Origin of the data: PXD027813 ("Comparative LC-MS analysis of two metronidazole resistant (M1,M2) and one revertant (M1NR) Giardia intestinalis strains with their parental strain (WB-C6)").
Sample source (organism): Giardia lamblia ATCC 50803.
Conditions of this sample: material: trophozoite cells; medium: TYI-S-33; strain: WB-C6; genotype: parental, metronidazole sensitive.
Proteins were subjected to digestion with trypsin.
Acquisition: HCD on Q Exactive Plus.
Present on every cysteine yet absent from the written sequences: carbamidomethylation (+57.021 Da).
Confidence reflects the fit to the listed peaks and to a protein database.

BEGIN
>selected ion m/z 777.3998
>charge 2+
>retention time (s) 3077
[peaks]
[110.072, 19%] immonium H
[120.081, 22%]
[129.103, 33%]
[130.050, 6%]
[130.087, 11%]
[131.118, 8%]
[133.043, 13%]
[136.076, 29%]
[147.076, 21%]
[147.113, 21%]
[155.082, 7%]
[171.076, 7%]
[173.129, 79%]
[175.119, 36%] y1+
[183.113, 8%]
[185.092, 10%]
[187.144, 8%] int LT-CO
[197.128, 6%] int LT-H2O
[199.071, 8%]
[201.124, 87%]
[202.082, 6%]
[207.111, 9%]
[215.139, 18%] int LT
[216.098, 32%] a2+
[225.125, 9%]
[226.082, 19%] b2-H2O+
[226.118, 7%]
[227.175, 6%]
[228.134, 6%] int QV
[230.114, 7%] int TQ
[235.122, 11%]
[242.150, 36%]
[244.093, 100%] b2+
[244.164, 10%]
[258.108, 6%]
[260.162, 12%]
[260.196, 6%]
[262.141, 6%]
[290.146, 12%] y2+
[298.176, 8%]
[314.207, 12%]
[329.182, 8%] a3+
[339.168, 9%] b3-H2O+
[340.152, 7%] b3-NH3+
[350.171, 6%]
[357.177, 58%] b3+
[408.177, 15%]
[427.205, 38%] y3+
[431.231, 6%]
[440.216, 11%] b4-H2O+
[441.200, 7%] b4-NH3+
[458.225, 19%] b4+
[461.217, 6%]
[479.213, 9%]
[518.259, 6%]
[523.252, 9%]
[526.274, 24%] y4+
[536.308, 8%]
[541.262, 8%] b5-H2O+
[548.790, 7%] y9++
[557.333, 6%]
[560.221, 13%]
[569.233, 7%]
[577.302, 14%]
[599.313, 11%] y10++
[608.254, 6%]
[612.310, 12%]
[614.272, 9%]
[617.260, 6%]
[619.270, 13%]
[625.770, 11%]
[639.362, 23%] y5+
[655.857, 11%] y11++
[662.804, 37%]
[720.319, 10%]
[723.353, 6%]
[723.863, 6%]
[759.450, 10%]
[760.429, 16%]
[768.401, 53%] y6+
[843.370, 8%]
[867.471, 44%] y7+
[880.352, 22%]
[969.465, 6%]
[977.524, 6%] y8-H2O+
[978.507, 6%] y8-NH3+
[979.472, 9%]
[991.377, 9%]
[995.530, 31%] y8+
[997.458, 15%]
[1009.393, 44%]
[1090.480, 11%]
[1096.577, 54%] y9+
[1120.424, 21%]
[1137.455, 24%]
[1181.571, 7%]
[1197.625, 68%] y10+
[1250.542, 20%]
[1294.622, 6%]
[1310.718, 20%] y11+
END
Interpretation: NELTTQVELVHDR, probability 99%
Mods: none | Formula: C65H108N20O24 | Theoretical neutral mass: 1552.7845 Da | Error: +0.3 ppm | Matched intensity: 45% | Taxon: Giardia intestinalis | Measured neutral mass: 1552.785 Da | Residues the ladder does not order: N1-E2